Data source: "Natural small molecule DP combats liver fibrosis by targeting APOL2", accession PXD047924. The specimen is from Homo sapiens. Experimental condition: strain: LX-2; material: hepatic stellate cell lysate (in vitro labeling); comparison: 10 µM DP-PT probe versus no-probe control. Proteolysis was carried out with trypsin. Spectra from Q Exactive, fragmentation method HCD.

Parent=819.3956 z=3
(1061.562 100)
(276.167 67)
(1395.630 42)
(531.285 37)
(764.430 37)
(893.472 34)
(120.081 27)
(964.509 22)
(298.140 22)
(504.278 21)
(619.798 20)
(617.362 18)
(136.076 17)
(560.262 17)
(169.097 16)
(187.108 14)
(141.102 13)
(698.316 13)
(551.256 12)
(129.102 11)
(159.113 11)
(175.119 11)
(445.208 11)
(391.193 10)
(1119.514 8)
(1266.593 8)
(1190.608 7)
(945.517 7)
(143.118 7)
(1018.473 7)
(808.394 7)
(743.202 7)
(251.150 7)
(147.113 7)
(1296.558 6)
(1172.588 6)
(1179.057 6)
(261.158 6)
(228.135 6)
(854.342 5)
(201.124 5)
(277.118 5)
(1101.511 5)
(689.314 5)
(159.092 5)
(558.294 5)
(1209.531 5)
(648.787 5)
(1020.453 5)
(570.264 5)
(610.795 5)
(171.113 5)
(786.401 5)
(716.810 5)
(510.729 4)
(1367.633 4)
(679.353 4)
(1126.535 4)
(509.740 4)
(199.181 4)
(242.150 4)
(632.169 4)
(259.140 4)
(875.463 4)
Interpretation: VSGQGLHEGH(ox)TFEPAEFIIDTR [0.70]
Matched peaks: [(120.081, "immonium F"), (143.118, "int. GL-CO"), (159.113, "a2"), (169.097, "b2-H2O"), (171.113, "int. GL"), (175.119, "y1"), (187.108, "b2"), (251.150, "int. LH"), (259.140, "y2-NH3"), (261.158, "int. FI"), (276.167, "y2"), (277.118, "int. FE"), (298.140, "int. EPA"), (391.193, "y3"), (445.208, "int. FEPA"), (504.278, "y4"), (509.740, "b10^2"), (531.285, "y9^2"), (551.256, "b11-H2O^2"), (558.294, "int. PAEFI"), (560.262, "b11^2"), (617.362, "y5"), (679.353, "b7"), (689.314, "b13-H2O^2"), (698.316, "b13^2"), (764.430, "y6"), (808.394, "b8"), (875.463, "y7-H2O"), (893.472, "y7"), (964.509, "y8"), (1018.473, "b10"), (1061.562, "y9"), (1101.511, "b11-H2O"), (1119.514, "b11"), (1126.535, "y20-H2O^2"), (1172.588, "y10-H2O"), (1179.057, "y21^2"), (1190.608, "y10"), (1266.593, "b12"), (1367.633, "a13"), (1395.630, "b13")]